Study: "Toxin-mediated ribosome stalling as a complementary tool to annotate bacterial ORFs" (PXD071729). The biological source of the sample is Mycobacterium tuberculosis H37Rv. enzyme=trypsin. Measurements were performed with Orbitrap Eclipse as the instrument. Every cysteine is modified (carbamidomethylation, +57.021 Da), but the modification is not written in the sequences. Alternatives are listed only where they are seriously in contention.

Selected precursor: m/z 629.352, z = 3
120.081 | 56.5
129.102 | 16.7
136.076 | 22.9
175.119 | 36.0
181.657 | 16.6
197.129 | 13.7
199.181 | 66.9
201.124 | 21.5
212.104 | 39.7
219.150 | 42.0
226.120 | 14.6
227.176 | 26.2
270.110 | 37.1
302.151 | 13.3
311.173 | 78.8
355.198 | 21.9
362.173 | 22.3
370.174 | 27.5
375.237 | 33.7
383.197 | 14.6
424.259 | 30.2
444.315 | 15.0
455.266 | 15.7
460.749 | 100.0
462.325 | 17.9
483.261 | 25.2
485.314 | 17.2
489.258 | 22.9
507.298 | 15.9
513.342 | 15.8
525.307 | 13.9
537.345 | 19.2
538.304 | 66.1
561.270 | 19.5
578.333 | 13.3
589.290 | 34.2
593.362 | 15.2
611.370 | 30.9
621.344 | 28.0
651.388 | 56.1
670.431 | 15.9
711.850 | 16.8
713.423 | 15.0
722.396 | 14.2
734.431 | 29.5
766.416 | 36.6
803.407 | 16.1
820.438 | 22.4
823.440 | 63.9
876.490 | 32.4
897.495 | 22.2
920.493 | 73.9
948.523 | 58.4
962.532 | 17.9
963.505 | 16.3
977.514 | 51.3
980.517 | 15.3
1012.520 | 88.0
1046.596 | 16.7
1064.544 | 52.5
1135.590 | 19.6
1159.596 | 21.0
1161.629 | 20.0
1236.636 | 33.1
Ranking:
  ILPNVITASGPGDLYTVR - almost certain
Modifications: none | Share of listed intensity explained: 53% | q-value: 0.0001 | Protein match: carbonic anhydrase (Rv3273, P96878) | Precursor neutral mass: 1885.034 Da | Order not fixed by the main ion series: P3-V5, T16-V17
Interpreted peaks: 136.076 [Imm-Y]; 175.119 [y1]; 199.181 [a2]; 201.124 [internal-TV]; 212.104 [internal-PN]; 227.176 [b2]; 270.110 [internal-PGD]; 311.173 [internal-PNV]; 375.237 [y3]; 383.197 [internal-PGDL]; 424.259 [internal-LPNV]; 460.749 [y8++]; 489.258 [y9++]; 525.307 [internal-PNVIT]; 537.345 [b5]; 538.304 [y4]; 651.388 [y5]; 766.416 [y6]; 823.440 [y7]; 920.493 [y8]; 977.514 [y9]; 1046.596 [b11-NH3]; 1064.544 [y10]; 1135.590 [y11]; 1236.636 [y12]
Looks chimeric with: VFDYLM[Oxidation]VSLR, charge 2, m/z 629.83; its peaks: 362.173 [b3]; 621.344 [y5]; 734.431 [y6]; 897.495 [y7]; 1012.520 [y8]; 1159.596 [y9]